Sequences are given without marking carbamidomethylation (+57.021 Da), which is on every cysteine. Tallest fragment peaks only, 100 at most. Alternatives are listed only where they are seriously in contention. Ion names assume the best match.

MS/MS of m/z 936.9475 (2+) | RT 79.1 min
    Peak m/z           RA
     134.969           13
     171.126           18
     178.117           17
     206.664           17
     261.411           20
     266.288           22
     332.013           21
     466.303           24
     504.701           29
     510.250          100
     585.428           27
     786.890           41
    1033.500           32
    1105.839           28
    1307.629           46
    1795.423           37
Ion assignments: 510.250 y4, 1307.629 y10
Ranking:
#1 VNNTHFQFLFDFGMR | about even
Neutral mass: 1871.880 Da

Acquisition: Experimental condition: organism: Helicobacter pylori. Proteins were subjected to digestion with trypsin.